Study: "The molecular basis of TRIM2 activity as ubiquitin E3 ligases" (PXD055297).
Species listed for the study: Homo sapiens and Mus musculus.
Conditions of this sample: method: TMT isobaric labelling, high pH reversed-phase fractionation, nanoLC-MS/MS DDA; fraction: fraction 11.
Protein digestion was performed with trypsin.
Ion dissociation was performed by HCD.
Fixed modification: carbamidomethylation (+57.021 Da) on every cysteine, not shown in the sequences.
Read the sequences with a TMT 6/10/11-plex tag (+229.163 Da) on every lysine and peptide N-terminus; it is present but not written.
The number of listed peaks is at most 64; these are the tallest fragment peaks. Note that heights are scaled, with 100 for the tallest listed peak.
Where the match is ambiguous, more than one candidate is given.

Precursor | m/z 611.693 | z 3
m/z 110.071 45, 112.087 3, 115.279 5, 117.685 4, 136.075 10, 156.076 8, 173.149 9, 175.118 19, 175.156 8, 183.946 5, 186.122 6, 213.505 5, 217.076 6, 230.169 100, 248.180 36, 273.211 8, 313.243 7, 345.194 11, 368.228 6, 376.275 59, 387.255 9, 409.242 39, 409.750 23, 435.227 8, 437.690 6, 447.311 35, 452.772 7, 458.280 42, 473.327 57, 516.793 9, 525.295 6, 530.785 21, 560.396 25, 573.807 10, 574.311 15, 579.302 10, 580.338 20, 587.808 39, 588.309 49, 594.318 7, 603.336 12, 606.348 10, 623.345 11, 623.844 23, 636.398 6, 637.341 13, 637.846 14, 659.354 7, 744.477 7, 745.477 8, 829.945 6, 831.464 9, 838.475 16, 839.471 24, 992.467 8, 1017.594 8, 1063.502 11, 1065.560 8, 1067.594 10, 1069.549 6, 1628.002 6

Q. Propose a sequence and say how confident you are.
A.
  DKDNENVIAK, 99%

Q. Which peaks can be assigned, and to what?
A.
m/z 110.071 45 none, 112.087 3 none, 115.279 5 none, 117.685 4 none, 136.075 10 none, 156.076 8 none, 173.149 9 none, 175.118 19 none, 175.156 8 none, 183.946 5 none, 186.122 6 none, 213.505 5 none, 217.076 6 none, 230.169 100 whole tag, 248.180 36 none, 273.211 8 none, 313.243 7 none, 345.194 11 b1, 368.228 6 none, 376.275 59 y1, 387.255 9 y5++, 409.242 39 b3++, 409.750 23 none, 435.227 8 none, 437.690 6 none, 447.311 35 y2, 452.772 7 none, 458.280 42 none, 473.327 57 none, 516.793 9 none, 525.295 6 none, 530.785 21 b5++, 560.396 25 y3, 573.807 10 none, 574.311 15 none, 579.302 10 none, 580.338 20 none, 587.808 39 b6++, 588.309 49 b6++ iso1, 594.318 7 none, 603.336 12 none, 606.348 10 none, 623.345 11 none, 623.844 23 none, 636.398 6 none, 637.341 13 b7++, 637.846 14 b7++ iso1, 659.354 7 none, 744.477 7 none, 745.477 8 none, 829.945 6 none, 831.464 9 none, 838.475 16 none, 839.471 24 none, 992.467 8 none, 1017.594 8 none, 1063.502 11 none, 1065.560 8 none, 1067.594 10 none, 1069.549 6 none, 1628.002 6 none

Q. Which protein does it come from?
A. TATA element modulatory factor (Tmf1, B9EKI3, Mus musculus), residues 581 to 590.

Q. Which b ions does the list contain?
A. b1, b3, b5, b6 and b7.

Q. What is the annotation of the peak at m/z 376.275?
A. That's y1 at m/z 376.275, in other words the last residue (K), charge 1+.

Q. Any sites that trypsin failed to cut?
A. 1, namely after K2.